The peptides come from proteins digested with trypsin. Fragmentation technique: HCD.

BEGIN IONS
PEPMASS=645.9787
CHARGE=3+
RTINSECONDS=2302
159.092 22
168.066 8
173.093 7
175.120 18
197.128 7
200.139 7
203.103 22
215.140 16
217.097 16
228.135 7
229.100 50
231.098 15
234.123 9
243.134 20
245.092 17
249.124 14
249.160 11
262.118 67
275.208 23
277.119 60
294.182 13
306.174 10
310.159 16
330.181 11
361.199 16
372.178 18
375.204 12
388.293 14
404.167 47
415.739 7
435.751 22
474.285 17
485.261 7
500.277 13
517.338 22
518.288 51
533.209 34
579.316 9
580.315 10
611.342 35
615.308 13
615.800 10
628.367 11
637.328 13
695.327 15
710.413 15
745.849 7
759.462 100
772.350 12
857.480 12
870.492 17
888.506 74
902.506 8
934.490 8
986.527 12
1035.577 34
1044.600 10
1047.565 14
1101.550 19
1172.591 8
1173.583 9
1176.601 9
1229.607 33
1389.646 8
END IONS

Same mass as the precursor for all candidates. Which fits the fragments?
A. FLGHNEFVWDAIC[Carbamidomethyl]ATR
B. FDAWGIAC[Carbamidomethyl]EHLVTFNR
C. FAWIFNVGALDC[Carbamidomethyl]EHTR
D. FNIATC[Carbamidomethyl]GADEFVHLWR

Candidate D. A count of matched b and y ions gives 1 for A, 1 for B, 1 for C and 17 for D.

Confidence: secure, 99%
Fragment matches: 175.120 is y1+, 361.199 is y2+, 474.285 is y3+, 611.342 is y4+, 306.174 is y4++, 710.413 is y5+, 857.480 is y6+, 986.527 is y7+, 1101.550 is y8+, 1172.591 is y9+, 1229.607 is y10+, 615.308 is y10++, 1389.646 is y11+, 695.327 is y11++, 745.849 is y12++, 262.118 is b2+, 375.204 is b3+, 245.092 is b2-NH3+, 234.123 is a2+, 159.092 is immonium W